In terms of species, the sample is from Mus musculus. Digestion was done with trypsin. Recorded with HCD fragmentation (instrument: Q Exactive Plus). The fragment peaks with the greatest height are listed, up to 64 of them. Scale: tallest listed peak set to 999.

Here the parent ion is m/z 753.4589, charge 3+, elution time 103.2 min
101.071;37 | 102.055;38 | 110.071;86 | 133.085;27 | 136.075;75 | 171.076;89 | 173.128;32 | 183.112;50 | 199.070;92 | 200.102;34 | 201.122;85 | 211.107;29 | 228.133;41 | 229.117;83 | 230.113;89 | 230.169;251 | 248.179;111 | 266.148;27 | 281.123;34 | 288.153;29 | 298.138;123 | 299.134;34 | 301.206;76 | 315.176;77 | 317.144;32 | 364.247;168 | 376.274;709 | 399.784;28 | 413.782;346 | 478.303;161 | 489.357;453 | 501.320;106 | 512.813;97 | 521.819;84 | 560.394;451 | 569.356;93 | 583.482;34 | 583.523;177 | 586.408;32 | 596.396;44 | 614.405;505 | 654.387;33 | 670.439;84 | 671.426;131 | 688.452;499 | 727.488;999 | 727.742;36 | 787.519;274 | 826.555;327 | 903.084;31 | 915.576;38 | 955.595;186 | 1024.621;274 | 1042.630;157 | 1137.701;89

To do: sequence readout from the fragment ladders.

The precursor, m/z 753.4589 with charge state 3+, has neutral mass 2257.355 Da.

y ladder (C-terminus first), start = water + proton (19.018):
y1 376.274: +357.256 = K(+229.16)
y2 489.357: +113.083 = L/I
y3 560.394: +71.037 = A
y4 688.452: +128.058 = Q
y5 787.519: +99.067 = V
y6 915.576: +128.057 = Q
How far from the last y ion to MH+? 1342.79 = a gap, not read here

b ions read from the N-terminal end; the starting point is a proton (1.007):
b1 301.206: +300.199 = A with the terminal +229.16
b3 501.320: +200.114 = a gap that may be L/I + S, or T + V (this step gives no order)
b4 614.405: +113.085 = L/I
b5 727.488: +113.083 = L/I
b6 826.555: +99.067 = V
b7 955.595: +129.040 = E
b8 1042.630: +87.035 = S

Given the precursor mass, the b ion at 1042.630 and the y ion at 915.576 break bonds that are 301.16 apart: a gap, not read here

These singly charged ions give only part of the sequence: (+229.16)-A<200.114>LLVES<301.16>QVQALK(+229.16). Mass does not tell L from I, so L stands for either.

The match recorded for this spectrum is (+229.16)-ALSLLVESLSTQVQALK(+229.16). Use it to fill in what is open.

200.114 Da is LS, whose residues add up to 200.116.
301.16 Da is LST, whose residues add up to 301.164.
The peptide's calculated mass is 2257.366 Da.

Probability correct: 99%
Fragment assignments:
y1	376.27
y2	489.36
y3	560.39
y4	688.45
y5	787.52
y6	915.58
b1	301.21
b3	501.32
b4	614.41
b5	727.49
b6	826.56
b7	955.60
b8	1042.63
y4-H2O	670.44
y4-NH3	671.43
b4-H2O	596.40
b8-H2O	1024.62
b9-H2O	1137.70
a4	586.41
internal-LS-CO	173.13
internal-LS-H2O	183.11
internal-QA	200.10
internal-LS	201.12
internal-VE-H2O	211.11
internal-QV	228.13
internal-VE	229.12
internal-TQ	230.11
internal-SLS	288.15
internal-STQ-H2O	299.13
internal-STQ	317.14
Q immonium	101.07
E immonium	102.06
whole tag	230.17